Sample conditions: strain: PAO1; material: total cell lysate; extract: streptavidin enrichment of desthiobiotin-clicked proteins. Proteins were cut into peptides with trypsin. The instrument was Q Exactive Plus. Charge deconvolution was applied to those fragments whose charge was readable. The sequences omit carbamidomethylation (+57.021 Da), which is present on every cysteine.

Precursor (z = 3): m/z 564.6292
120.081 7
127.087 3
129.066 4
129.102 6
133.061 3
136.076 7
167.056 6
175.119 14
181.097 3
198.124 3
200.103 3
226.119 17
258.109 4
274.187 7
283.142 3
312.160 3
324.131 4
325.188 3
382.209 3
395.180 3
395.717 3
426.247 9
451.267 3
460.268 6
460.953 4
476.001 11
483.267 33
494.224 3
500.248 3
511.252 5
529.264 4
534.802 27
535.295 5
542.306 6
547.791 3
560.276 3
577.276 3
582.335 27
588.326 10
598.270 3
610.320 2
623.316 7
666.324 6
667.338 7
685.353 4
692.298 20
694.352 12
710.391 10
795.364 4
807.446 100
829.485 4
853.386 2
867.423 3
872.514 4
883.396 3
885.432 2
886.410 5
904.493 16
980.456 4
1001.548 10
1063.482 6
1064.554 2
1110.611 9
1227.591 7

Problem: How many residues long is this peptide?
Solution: Number of residues: 17.

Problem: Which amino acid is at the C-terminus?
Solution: Arginine, symbol R.

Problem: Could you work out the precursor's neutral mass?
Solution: Multiplying (m/z − 1.00728) by 3 gives a neutral mass of 1690.866 Da.

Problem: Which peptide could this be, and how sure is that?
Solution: QAIDTVGAEPQVGPGPR
Reliability: confident
Close rivals: none in contention

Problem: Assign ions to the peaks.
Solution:
175.119 → y1
426.247 → y4
483.267 → y5
582.335 → y6
710.391 → y7
807.446 → y8
1064.554 → y11
200.103 → b2
529.264 → b5
685.353 → b7
885.432 → b9
395.717 → y8-NH3^2
511.252 → b5-H2O
610.320 → b6-H2O
667.338 → b7-H2O
867.423 → b9-H2O
129.066 → int(GA)
198.124 → int(PQ-CO)
226.119 → int(PQ)
258.109 → int(GAE)
325.188 → int(PQV)
382.209 → int(PQVG)

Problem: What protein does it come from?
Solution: Bifunctional protein PutA (putA, A0A232D4Q0), residues 234 to 250; number of other genes with the same peptide: 1.

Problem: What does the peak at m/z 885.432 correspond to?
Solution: mz=885.432; ion=b9; description=the first 9 residues (QAIDTVGAE), charge 1+

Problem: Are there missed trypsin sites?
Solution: Count: 0.